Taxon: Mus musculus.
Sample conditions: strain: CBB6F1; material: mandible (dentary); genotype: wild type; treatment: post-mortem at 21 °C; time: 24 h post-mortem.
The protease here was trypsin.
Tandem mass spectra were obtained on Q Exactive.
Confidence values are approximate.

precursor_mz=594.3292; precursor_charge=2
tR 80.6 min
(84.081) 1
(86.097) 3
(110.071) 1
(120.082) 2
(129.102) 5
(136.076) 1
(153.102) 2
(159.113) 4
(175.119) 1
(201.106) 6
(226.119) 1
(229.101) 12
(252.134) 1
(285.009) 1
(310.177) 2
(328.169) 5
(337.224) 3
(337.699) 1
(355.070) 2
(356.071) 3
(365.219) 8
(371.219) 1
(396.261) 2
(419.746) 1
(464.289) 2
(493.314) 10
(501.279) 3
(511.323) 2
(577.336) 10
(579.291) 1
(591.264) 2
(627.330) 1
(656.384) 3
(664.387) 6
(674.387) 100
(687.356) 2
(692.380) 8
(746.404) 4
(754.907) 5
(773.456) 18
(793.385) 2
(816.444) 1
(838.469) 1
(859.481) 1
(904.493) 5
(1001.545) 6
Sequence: SVPMVPPGIKY
How sure: confident
Modifications: none; Explained intensity: 75%; Bonds covered: 6 of 10; Taxon: Mus musculus; Cleavage: one end was not made by the enzyme; Stretches of unproven order: S1-V2, P7-I9, K10-Y11
Peaks accounted for: 84.081 imm(K-NH3); 86.097 imm(L/I); 136.076 imm(Y); 159.113 a(2); 201.106 internal PM-CO; 229.101 internal PM; 252.134 internal PPG; 310.177 y(2); 328.169 internal VPM; 337.699 y(6)²⁺; 365.219 internal PPGI; 396.261 internal PGIK; 493.314 internal PPGIK; 501.279 y(9)²⁺; 577.336 y(5); 674.387 y(6); 773.456 y(7); 904.493 y(8); 1001.545 y(9)